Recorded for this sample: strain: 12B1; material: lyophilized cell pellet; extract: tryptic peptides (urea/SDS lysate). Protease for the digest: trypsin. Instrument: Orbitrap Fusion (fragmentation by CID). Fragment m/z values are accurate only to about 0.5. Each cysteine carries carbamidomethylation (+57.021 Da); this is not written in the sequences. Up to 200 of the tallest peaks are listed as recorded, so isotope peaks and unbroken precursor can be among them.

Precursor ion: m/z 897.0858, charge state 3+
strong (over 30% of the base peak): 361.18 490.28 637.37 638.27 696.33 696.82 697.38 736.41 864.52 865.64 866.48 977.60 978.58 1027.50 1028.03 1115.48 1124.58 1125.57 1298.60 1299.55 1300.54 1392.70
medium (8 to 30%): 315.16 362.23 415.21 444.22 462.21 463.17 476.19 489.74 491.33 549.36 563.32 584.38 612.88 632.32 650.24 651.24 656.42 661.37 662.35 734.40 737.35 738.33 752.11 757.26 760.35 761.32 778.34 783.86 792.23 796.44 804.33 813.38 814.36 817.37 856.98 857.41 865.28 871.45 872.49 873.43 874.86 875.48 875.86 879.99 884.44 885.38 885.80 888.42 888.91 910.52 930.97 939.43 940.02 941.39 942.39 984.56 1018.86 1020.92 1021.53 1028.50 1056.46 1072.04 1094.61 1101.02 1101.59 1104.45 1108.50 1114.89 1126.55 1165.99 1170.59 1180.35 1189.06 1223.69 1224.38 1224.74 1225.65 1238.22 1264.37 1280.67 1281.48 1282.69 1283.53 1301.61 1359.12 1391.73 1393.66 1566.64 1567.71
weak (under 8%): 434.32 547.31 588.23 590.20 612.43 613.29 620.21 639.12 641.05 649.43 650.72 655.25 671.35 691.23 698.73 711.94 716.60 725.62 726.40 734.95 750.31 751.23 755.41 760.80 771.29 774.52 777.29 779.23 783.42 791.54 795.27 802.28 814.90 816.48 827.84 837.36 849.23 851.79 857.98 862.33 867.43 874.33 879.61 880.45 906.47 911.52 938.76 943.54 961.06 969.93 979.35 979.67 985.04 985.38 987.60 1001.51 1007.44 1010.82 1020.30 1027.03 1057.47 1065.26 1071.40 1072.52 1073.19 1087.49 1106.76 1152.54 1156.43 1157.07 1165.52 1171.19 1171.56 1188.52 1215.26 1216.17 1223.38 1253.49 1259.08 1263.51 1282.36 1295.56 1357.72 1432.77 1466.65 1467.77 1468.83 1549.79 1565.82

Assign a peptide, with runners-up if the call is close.
SQVFSTYQDNQPAVM[+15.9949]IQVFEGER
Chance of being right: 99%
Other contenders: n/a

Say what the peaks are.
315.16 -> b3, 361.18 -> y3, 362.23 -> y3 M+1, 444.22 -> b4-18, 462.21 -> b4, 490.28 -> y4, 491.33 -> y4 M+1, 549.36 -> b5, 632.32 -> b6-18, 637.37 -> y5, 638.27 -> y5 M+1, 696.82 -> y12^2, 736.41 -> y6, 737.35 -> y6 M+1, 760.35 -> y13^2, 783.42 -> b14^2, 796.44 -> b7-17, 813.38 -> b7, 817.37 -> y14^2, 856.98 -> b15^2, 864.52 -> y7, 941.39 -> b8, 942.39 -> b8 M+1, 977.60 -> y8 or b17^2, 1056.46 -> b9, 1057.47 -> b9 M+1, 1124.58 -> y9, 1152.54 -> b10-18, 1170.59 -> b10, 1223.69 -> y10, 1298.60 -> b11, 1391.73 -> y12, 1466.65 -> b13, 1467.77 -> b13 M+1, 1565.82 -> b14

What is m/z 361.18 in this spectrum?
The peak at m/z 361.18 comes from y3, that is, the last 3 residues (GER), charge 1+.

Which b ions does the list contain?
b3, b4, b5, b7, b8, b9, b10, b11, b13, b14 and b15.